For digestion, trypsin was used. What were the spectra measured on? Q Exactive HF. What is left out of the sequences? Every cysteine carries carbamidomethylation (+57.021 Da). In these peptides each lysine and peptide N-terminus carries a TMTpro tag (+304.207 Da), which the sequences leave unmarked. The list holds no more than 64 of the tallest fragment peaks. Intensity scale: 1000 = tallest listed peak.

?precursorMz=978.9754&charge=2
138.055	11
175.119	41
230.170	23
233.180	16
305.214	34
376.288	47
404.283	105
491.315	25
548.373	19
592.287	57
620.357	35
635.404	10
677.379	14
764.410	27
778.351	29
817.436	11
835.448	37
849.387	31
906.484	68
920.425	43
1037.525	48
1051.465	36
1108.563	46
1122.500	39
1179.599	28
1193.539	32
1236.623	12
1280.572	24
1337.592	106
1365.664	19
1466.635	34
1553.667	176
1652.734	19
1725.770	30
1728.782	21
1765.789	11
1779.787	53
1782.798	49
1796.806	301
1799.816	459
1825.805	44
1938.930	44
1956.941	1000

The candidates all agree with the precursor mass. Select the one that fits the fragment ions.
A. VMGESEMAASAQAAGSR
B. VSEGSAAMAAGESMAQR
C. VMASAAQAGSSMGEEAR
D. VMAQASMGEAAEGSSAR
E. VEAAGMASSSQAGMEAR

Answer: B
In terms of matched b and y ions, the counts are 4 for A, 24 for B, 6 for C, 4 for D and 6 for E.

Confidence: 99%
Peak identities: y1 = 175.119; tag ion = 305.214; a1 = 376.288; b1 = 404.283; b2 = 491.315; y5 = 592.287; b3 = 620.357; b4 = 677.379; b5 = 764.410; y7 = 778.351; b6-H2O = 817.436; b6 = 835.448; y8 = 849.387; b7 = 906.484; y9 = 920.425; b8 = 1037.525; y10 = 1051.465; b9 = 1108.563; y11 = 1122.500; b10 = 1179.599; y12 = 1193.539; b11 = 1236.623; y13 = 1280.572; y14 = 1337.592; b12 = 1365.664; y15 = 1466.635; y16 = 1553.667; b16-NH3 = 1765.789; parent = 1956.941